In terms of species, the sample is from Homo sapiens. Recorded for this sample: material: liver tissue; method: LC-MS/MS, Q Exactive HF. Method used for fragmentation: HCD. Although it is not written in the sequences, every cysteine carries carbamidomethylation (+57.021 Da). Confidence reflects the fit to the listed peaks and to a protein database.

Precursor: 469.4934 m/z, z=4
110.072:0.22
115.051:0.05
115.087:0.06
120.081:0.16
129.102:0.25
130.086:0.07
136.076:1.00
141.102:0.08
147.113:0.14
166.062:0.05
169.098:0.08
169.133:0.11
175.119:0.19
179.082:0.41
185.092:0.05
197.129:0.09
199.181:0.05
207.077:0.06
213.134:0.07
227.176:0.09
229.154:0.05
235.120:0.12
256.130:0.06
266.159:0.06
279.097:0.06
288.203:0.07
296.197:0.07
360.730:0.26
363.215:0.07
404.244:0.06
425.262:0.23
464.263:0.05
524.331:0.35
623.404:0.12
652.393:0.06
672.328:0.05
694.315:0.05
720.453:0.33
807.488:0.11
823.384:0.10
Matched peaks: 175.119 y_1, 288.203 y_2, 425.262 y_3, 213.134 y_3++, 524.331 y_4, 623.404 y_5, 720.453 y_6, 360.730 y_6++, 807.488 y_7, 404.244 y_7++, 207.077 b_1, 179.082 a_1, 141.102 int(PA-CO), 169.098 int(PA), 169.133 int(PV-CO), 185.092 int(SP), 197.129 int(PV), 235.120 int(PH), 256.130 int(PAS), 266.159 int(HK), 296.197 int(PVV), 363.215 int(PHK), 464.263 int(PHKT), 110.072 imm(H), 136.076 imm(Y)
Shortlist:
1. (carb)-YDDPHKTPASPVVHIR, secure, 99%
PTMs: carbamylation on the N-terminus | Formula: C83H127N25O25 | Monoisotopic mass: 1873.9435 Da | Mass error: +0.5 ppm | Backbone bonds with an ion: 8 of 15